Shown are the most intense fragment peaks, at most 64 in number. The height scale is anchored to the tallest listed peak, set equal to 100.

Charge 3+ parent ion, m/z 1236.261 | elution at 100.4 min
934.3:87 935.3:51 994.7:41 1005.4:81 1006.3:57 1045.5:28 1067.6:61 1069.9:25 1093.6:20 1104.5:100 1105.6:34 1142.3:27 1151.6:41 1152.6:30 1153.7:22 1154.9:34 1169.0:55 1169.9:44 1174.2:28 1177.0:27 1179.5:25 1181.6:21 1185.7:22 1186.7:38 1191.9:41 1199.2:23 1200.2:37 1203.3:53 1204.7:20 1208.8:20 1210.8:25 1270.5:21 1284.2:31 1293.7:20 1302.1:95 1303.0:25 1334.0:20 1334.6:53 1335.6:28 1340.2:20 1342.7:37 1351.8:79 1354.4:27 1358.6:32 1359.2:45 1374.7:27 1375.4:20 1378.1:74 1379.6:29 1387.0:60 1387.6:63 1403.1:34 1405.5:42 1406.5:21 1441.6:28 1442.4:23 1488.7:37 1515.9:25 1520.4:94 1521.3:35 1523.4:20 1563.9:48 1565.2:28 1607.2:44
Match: DSYGASSPWCDYQLRPNFTIAMVVAPELFTAEK
Confidence: strong, 90%
Calculated monoisotopic mass: 3705.7484 Da | Matched intensity: 48% | Cleavages seen: 10 of 32 | Observed mass: 3705.761 Da | Residues whose order the peaks leave open: D1-A5, P8-L14, R15-I20, P26-K33
What each peak is:
y(8)	934.3
y(9)	1005.4
y(10)	1104.5
y(11)	1203.3
y(12)	1334.6
y(13)	1405.5
y(19)^2+	1067.6
y(26)^2+	1520.4
y(27)^2+	1563.9
y(28)^2+	1607.2
b(20)^2+	1151.6
b(23)^2+	1302.1
b(24)^2+	1351.8
b(25)^2+	1387.0
b(20)-H2O^2+	1142.3
y(31)^3+ or b(11)	1169.0
y(8) iso1	935.3
y(9) iso1	1006.3
y(10) iso1	1105.6
y(12) iso1	1335.6
y(13) iso1	1406.5

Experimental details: Protease for the digest: trypsin. The data were collected using CID fragmentation. The fragment scans are low resolution (about ±0.5 m/z).